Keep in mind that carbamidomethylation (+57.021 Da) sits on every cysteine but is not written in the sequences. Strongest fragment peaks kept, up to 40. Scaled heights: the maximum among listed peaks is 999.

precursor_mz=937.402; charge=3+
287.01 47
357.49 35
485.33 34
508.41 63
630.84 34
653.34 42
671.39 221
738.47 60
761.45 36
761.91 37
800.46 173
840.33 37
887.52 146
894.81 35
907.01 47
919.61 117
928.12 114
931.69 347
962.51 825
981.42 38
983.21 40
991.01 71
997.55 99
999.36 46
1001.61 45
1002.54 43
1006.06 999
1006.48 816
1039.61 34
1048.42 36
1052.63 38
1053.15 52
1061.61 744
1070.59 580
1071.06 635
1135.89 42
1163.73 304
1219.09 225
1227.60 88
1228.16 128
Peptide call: GADIQWESPFGTMMPAYYAMHAQAH
Conf.: strong
Modifications: none; Formula: C126H176N32O36S3; Bond coverage: 7 of 24; Order not fixed by the main ion series: G1-I4, P9-F10, G11-T12, M13-H25
Peak assignments:
y18^2	1006.06
y17^2	962.51
y19-H2O^2	1061.61
y19^2	1070.59
precursor-H2O^3	931.69
y20^2	1163.73
b6	671.39
b7	800.46
b8	887.52
y21^2	1227.60
b6-H2O	653.34
y15^2	840.33
y13^2	761.45
b4	357.49
b5	485.33

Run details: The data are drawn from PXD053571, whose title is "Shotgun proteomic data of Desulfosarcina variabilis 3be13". Biological source: Desulfosarcina variabilis str. Montpellier. Sample details: strain: 3be13; material: cell pellet. The protease here was trypsin. The mass spectrometer used for acquisition was Bruker Daltonics amaZon series. Fragment tolerance: 0.5 m/z.